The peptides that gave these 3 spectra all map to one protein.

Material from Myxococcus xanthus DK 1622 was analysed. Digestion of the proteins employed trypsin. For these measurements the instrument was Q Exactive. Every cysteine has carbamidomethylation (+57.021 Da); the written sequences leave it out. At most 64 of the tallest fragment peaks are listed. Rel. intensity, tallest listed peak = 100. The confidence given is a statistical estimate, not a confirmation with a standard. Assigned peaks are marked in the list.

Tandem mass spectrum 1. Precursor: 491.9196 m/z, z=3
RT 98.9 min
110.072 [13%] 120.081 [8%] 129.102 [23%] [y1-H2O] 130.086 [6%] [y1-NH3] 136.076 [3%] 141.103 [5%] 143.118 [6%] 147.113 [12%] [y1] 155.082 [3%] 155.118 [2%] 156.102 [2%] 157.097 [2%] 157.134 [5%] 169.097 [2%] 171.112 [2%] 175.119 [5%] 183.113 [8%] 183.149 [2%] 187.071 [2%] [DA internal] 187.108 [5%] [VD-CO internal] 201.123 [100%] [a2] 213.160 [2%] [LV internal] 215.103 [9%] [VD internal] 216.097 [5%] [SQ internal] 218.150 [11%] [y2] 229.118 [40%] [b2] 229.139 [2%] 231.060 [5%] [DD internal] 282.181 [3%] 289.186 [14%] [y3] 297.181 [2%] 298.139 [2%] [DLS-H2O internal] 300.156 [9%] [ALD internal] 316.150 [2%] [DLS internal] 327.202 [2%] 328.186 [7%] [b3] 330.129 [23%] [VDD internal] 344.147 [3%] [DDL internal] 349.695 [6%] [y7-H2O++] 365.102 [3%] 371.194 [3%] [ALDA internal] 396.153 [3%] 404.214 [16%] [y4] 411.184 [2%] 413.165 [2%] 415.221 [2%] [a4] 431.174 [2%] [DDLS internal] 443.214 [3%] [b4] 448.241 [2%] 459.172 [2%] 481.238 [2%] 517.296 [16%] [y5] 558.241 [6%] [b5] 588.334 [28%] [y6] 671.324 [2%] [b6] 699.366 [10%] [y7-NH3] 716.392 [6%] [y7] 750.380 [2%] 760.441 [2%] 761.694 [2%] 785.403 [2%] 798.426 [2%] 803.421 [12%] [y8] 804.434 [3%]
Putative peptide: DLVDDLSQALDAAK
Posterior probability: 99%

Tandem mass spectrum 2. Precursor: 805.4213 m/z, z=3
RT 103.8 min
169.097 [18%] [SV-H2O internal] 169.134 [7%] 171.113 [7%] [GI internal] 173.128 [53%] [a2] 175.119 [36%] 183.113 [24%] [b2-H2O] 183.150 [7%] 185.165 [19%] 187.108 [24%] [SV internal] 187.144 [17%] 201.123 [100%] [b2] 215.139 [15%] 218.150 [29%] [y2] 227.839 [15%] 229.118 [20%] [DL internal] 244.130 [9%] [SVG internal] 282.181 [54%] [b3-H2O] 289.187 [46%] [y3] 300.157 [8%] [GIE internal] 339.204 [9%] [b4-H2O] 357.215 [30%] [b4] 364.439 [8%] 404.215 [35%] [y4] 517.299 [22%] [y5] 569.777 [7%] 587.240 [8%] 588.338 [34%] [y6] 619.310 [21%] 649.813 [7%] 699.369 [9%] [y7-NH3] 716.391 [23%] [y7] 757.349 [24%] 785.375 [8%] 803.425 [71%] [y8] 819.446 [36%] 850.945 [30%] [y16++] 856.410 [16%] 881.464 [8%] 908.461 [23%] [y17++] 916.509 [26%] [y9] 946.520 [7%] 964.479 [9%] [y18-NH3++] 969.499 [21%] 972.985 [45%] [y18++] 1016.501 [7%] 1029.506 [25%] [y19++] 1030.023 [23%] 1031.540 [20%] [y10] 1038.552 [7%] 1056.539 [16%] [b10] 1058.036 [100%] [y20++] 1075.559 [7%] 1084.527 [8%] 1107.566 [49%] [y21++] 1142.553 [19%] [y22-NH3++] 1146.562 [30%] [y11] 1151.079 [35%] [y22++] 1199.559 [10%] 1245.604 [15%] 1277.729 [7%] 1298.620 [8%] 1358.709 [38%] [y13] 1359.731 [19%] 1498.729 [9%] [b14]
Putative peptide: LSVGIEDARDLVDDLSQALDAAK
Posterior probability: 99%

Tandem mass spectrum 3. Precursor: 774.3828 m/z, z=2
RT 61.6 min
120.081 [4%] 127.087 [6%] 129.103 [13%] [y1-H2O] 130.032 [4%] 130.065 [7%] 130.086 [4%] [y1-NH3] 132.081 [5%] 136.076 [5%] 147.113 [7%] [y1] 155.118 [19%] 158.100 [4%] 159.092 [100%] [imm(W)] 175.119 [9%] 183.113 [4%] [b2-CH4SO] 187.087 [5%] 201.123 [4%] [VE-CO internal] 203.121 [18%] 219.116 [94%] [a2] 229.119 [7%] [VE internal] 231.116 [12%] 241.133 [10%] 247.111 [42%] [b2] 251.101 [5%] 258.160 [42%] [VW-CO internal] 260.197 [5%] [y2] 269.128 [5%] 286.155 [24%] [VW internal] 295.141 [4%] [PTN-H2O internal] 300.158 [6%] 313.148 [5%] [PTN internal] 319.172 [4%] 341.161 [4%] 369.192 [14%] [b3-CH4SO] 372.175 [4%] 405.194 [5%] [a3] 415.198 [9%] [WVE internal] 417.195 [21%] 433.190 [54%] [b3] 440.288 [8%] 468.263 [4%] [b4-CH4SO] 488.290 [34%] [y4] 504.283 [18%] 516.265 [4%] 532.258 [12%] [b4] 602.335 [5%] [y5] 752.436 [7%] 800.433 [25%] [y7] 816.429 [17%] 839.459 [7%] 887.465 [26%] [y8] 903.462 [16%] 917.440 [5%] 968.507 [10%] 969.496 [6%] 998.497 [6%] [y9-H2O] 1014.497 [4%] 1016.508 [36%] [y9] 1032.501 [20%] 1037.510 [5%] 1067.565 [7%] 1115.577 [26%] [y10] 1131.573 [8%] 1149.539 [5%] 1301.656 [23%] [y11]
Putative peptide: M(ox)VWVESPTNPMLK
Posterior probability: 99%

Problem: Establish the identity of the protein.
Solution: Cys/Met metabolism PLP-dependent enzyme (MXAN_2035, Q1DAQ9).

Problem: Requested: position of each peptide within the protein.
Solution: MVWVESPTNPMLK (137-149), LSVGIEDARDLVDDLSQALDAAK (359-381), DLVDDLSQALDAAK (368-381).

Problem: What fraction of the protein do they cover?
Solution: Coverage 9% (36/381 residues).